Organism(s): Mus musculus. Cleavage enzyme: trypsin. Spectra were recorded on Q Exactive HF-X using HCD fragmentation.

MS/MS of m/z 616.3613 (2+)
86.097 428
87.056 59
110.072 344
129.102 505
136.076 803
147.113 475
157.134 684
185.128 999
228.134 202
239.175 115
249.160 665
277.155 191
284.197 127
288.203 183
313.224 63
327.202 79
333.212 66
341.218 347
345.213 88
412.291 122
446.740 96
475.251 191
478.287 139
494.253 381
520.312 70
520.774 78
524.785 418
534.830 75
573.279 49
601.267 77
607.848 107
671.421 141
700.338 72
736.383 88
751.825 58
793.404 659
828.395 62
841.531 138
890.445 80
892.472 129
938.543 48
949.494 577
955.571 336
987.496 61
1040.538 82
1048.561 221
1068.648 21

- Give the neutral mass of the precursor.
  Evaluating 2 × (m/z − 1.00728) gives 1230.708 Da.

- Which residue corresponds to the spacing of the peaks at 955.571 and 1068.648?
  Gap 113.077: leucine or isoleucine (L/I), residue mass 113.084.

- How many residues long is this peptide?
  A total of 11 residues.

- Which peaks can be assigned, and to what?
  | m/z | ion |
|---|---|
| 147.113 | y1 |
| 345.213 | y3 |
| 671.421 | y6 |
| 841.531 | y8 |
| 955.571 | y9 |
| 478.287 | y9 2+ |
| 1068.648 | y10 |
| 534.830 | y10 2+ |
| 277.155 | b2 |
| 129.102 | y1-H2O |
| 327.202 | y3-H2O |
| 938.543 | y9-NH3 |
| 249.160 | a2 |
| 607.848 | precursor-NH3 2+ |
| 228.134 | GLG internal |
| 86.097 | immonium L/I |
| 87.056 | immonium N |
| 136.076 | immonium Y |

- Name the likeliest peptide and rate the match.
  YLNGLGRLPTK, probability 99%